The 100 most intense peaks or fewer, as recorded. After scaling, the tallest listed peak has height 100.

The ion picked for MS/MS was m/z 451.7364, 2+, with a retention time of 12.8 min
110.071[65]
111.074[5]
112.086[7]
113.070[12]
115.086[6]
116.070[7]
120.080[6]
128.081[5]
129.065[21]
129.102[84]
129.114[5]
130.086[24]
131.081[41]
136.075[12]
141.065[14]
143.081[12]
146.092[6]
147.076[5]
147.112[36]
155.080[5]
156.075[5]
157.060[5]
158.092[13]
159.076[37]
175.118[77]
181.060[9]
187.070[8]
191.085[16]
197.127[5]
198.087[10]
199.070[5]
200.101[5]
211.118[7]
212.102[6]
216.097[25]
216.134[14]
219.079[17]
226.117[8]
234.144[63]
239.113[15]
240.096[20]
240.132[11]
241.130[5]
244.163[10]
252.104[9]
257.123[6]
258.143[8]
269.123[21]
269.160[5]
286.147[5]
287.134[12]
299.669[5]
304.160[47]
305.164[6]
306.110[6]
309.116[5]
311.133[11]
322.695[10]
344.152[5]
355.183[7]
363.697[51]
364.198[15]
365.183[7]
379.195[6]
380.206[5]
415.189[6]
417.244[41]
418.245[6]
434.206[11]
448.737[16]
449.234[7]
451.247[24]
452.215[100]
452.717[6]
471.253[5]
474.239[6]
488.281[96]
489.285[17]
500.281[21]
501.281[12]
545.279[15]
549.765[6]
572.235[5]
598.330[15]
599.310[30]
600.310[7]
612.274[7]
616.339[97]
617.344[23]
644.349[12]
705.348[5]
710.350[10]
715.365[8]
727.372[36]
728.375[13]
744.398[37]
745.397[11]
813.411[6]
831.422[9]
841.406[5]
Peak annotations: y1+ +R 175.118, y2+ +E 304.160, y3+ +I 417.244, y4+ +A 488.281, y5+ +Q 616.339, y6+ +Q 744.398, y7+ +S 831.422, b2+ +AS 159.076, b3+ +Q 287.134, b4+ +Q 415.189, b6+ +AI 599.310, y1-NH3+ 158.092, y2-H2O+ 286.147, y4-NH3+ 471.253, y5-H2O+ 598.330, y5-H2O++ 299.669, y6-NH3+ 727.372, y6-H2O++ 363.697, y7-H2O+ 813.411, b2-H2O+ 141.065, b3-H2O+ 269.123, b7-H2O+ 710.350, a2+ 131.081, int. SQ-H2O 198.087, int. QA 200.101, int. SQ 216.097, int. QQ 257.123, int. SQQ 344.152, imm(R-NH3) 112.086, imm(R) 129.114, y2+ isotope 305.164, y6-H2O++ isotope 364.198, y3+ isotope 418.245, y4+ isotope 489.285, b6+ isotope 600.310, y5+ isotope 617.344, y6-NH3+ isotope 728.375, y6+ isotope 745.397
Candidates, best first: {"ASQQAIER": "99%"}
Formula: C36H63N13O14 | Calculated mass: 901.4617 Da | Precursor mass error: -3.9 ppm | Explained intensity: 50% | Cleavages seen: 7 of 7 | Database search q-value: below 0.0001

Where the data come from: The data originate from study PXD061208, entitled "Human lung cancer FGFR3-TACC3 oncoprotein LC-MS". The sample was prepared from Homo sapiens. The study looks for interaction partners that may mediate oncogenesis driven by the FGFR3-TACC3 fusion in lung cancer. FLAG immunoprecipitates from A549 cells expressing FGFR3 or one of two FGFR3-TACC3 fusion variants (FTS, FTL) were analysed by label-free quantitative proteomics. Sample conditions: strain: A549; material: cell lysate immunoprecipitate; genotype: FGFR3 overexpression; extract: anti-FLAG immunoprecipitation. Digestion was done with trypsin. Spectra were acquired by HCD fragmentation; the instrument was Orbitrap Exploris 480.